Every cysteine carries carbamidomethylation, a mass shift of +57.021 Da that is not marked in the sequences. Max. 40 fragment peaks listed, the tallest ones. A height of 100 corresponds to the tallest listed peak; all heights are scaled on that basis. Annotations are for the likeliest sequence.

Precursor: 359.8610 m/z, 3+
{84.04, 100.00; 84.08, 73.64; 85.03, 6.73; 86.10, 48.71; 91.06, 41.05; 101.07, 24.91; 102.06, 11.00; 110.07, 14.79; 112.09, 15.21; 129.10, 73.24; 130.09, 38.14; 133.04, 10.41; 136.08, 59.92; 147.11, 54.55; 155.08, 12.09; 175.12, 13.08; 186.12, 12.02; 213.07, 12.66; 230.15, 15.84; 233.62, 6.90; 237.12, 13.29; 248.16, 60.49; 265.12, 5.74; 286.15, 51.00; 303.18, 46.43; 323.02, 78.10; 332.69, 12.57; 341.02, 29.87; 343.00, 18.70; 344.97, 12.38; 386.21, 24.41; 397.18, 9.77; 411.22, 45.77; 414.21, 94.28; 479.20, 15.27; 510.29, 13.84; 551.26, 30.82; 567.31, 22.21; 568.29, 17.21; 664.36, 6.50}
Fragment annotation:
- immonium E-H2O, 84.04
- immonium K-NH3, 84.08
- immonium Q, 101.07
- immonium E, 102.06
- immonium R-NH3, 112.09
- y1-H2O, 129.10
- y1-NH3, 130.09
- immonium Y, 136.08
- y1, 147.11
- internal PG, 155.08
- y2-H2O, 230.15
- internal YT-CO, 237.12
- y2, 248.16
- internal YT, 265.12
- b2, 286.15
- y6(2+), 332.69
- a3, 386.21
- b3-NH3, 397.18
- y3, 411.22
- b3, 414.21
- y4, 510.29
- b5-NH3, 551.26
- y5, 567.31
- b5, 568.29
- y6, 664.36
Putative IDs:
#1 REQPGVYTK (prob. 99%)
Elemental formula: C47H76N14O15
Monoisotopic mass: 1076.5615 Da
Error: -0.3 ppm
Intensity explained: 71%
Cleavages seen: 7 of 8
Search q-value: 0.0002
Source protein: Plasma kallikrein (KLKB1, P03952)
Protein's organism: Homo sapiens
Neutral mass: 1076.561 Da

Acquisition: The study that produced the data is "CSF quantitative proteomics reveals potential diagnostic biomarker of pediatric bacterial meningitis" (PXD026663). The material is from Homo sapiens. Conditions of this sample: material: cerebrospinal fluid. Cleavage enzyme: trypsin. For these measurements the instrument was Q Exactive. Fragment m/z values are singly charged equivalents where a charge could be assigned, and as recorded otherwise.